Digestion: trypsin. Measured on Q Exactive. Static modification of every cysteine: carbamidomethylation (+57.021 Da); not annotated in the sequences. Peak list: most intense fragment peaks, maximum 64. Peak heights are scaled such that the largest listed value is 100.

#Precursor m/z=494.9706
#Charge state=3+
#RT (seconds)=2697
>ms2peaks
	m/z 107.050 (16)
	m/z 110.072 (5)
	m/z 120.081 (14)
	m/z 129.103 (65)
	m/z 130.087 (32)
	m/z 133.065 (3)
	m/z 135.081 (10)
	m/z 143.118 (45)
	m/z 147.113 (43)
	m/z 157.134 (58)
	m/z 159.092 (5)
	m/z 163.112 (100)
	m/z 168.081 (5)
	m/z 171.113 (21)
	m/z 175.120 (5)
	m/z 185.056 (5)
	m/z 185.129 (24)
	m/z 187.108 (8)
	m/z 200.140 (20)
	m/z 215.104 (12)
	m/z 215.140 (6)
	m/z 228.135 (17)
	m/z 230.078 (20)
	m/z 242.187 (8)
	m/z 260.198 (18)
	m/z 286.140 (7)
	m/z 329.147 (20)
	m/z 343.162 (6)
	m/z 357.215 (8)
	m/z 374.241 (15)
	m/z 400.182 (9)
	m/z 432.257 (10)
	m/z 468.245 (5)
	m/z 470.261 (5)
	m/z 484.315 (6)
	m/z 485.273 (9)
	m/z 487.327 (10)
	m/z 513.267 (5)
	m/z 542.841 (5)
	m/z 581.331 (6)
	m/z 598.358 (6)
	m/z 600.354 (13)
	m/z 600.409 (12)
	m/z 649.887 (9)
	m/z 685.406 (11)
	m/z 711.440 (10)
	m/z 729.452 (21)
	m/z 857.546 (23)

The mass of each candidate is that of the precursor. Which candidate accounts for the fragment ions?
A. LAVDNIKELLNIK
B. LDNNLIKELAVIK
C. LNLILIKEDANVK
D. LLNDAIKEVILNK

A (LAVDNIKELLNIK).

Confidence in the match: confident, 99%
Peak annotations:
y1-H2O	129.103
a2	157.134
y1	147.113
y1-NH3	130.087
b2	185.129
y7	857.546
y6	729.452
int VDN	329.147
y2	260.198
y3	374.241
y10 2+	600.354
y5	600.409
y12 2+	685.406
y4	487.327
y6-H2O	711.440
y11 2+	649.887
int AVDN	400.182
a5	485.273
y2-H2O	242.187
y3-NH3	357.215
int AVD	286.140
int DNI	343.162
int IKEL	484.315
y9 2+	542.841
int ELLN	470.261
b5	513.267